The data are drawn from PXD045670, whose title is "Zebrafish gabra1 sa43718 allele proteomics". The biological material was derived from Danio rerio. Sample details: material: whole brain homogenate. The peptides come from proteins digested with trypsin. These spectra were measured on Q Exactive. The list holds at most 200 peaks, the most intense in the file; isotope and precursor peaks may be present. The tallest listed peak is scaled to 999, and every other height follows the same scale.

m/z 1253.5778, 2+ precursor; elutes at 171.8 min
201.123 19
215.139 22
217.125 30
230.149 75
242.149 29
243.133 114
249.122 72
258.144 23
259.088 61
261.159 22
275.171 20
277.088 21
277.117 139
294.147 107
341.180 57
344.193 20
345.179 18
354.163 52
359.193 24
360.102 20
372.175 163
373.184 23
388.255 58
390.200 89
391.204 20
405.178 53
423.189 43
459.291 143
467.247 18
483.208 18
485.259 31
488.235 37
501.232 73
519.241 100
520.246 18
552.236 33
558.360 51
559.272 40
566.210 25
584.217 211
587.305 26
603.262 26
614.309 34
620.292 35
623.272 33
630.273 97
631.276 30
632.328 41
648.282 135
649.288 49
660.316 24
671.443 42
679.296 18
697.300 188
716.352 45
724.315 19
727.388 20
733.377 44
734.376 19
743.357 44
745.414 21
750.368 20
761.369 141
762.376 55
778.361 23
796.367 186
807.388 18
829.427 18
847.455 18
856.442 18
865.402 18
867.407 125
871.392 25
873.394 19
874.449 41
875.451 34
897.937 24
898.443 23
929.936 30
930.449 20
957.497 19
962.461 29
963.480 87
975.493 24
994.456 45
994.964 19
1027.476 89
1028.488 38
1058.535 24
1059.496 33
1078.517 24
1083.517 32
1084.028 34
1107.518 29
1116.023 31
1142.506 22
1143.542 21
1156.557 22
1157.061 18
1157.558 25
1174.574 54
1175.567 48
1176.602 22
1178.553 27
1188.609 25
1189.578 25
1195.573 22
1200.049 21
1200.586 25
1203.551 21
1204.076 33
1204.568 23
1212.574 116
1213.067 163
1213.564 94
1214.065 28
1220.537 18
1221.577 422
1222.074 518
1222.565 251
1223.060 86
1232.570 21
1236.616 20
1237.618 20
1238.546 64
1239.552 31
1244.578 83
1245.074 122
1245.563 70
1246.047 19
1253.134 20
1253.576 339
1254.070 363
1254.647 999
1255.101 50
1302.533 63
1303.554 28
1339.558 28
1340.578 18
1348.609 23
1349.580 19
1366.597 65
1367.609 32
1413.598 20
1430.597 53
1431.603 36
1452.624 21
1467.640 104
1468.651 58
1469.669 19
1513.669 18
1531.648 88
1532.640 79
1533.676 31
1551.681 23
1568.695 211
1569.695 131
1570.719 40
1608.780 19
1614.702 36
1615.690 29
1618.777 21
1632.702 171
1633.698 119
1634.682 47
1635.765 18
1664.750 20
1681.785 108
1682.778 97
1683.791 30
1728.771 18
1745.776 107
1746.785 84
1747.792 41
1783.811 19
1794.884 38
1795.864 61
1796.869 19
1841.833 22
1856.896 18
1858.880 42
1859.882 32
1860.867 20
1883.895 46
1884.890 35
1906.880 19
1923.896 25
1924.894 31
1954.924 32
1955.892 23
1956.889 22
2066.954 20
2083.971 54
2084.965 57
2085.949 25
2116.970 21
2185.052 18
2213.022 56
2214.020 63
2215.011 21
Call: EFLEELLTTQC(cam)DRFTAEEM(ox)K
Reliability: 99%
PTMs: carbamidomethylation on C11 and oxidation on M19
Molecular formula: C107H168N26O39S2
Share of listed intensity explained: 60%
Bonds covered: 17 of 19
Fragment annotation:
  294.147 y2
  423.189 y3
  552.236 y4
  623.272 y5
  724.315 y6
  871.392 y7
  1027.476 y8
  1142.506 y9
  1302.533 y10
  1430.597 y11
  1531.648 y12
  1632.702 y13
  1745.776 y14
  873.394 y14²⁺
  1858.880 y15
  929.936 y15²⁺
  994.456 y16²⁺
  2116.970 y17
  277.117 b2
  390.200 b3
  519.241 b4
  648.282 b5
  761.369 b6
  874.449 b7
  975.493 b8
  1635.765 b13
  1883.895 b15
  1954.924 b16
  2083.971 b17
  2213.022 b18
  230.149 y2-CH4SO
  359.193 y3-CH4SO
  405.178 y3-H2O
  488.235 y4-CH4SO
  559.272 y5-CH4SO
  660.316 y6-CH4SO
  807.388 y7-CH4SO
  963.480 y8-CH4SO
  1078.517 y9-CH4SO
  1238.546 y10-CH4SO
  1366.597 y11-CH4SO
  1413.598 y11-NH3
  1467.640 y12-CH4SO
  1568.695 y13-CH4SO
  1614.702 y13-H2O
  1681.785 y14-CH4SO
  1728.771 y14-NH3
  1841.833 y15-NH3
  897.937 y15-CH4SO²⁺
  1923.896 y16-CH4SO
  962.461 y16-CH4SO²⁺
  501.232 b4-H2O
  630.273 b5-H2O
  743.357 b6-H2O
  856.442 b7-H2O
  957.497 b8-H2O
  1058.535 b9-H2O
  2066.954 b17-NH3
  249.122 a2
  620.292 a5
  733.377 a6
  1221.577 parent-CH4SO²⁺
  1244.578 parent-H2O²⁺
  1253.576 parent²⁺
  354.163 LEE-H2O internal
  372.175 LEE internal
  485.259 LEEL internal
  520.246 DRFT internal
  391.204 b3+i
  631.276 b5-H2O+i
  649.288 b5+i
  734.376 a6+i
  762.376 b6+i
  875.451 b7+i
  898.443 y15-CH4SO²⁺+i
  994.964 y16²⁺+i
  1028.488 y8+i
  1222.074 parent-CH4SO²⁺+i
  1222.565 parent-CH4SO²⁺+2i
  1223.060 parent-CH4SO²⁺+3i
  1239.552 y10-CH4SO+i
  1245.074 parent-H2O²⁺+i
  1254.070 parent²⁺+i
  1367.609 y11-CH4SO+i
  1431.603 y11+i
  1468.651 y12-CH4SO+i
  1532.640 y12+i
  1569.695 y13-CH4SO+i
  1633.698 y13+i
  1682.778 y14-CH4SO+i
  1683.791 y14-CH4SO+2i
  1746.785 y14+i
  1747.792 y14+2i
  1859.882 y15+i
  1884.890 b15+i
  1924.894 y16-CH4SO+i
  2084.965 b17+i
  2214.020 b18+i
  2215.011 b18+2i